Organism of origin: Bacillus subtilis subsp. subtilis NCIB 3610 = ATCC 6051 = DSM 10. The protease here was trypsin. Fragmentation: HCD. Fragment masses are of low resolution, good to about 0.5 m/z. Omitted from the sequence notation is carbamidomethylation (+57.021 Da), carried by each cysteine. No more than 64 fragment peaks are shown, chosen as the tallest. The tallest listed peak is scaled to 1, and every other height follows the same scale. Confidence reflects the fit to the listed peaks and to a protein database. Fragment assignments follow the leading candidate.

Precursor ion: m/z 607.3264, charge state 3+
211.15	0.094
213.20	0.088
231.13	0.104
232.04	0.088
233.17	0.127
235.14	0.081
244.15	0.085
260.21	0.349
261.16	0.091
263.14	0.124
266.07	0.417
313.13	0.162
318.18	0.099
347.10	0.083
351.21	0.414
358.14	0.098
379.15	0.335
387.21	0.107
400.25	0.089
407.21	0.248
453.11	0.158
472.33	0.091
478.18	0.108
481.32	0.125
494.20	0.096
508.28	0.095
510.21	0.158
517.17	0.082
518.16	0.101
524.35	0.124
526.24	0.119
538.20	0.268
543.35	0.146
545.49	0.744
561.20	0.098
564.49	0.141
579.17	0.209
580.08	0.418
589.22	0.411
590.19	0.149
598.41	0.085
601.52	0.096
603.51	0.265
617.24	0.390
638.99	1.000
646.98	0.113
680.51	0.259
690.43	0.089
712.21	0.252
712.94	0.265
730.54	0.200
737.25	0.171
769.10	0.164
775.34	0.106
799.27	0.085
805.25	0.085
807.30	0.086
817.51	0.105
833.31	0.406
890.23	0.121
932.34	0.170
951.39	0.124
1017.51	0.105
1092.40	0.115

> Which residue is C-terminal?
Residue: lysine (K).

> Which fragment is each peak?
{"260.21": "y2 +IK", "472.33": "y4 +IV", "510.21": "y8(2+)", "603.51": "y10(2+) +SV", "638.99": "y11(2+) +A", "769.10": "y13(2+) +LM[+15.9949]", "817.51": "y14(2+) +P", "545.49": "y14(3+)", "730.54": "y6-H2O", "266.07": "b3-H2O", "379.15": "b4-H2O", "526.24": "b5-H2O"}

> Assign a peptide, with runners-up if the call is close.
EGPLM[+15.9949]ASVDRFEIVIK [very high]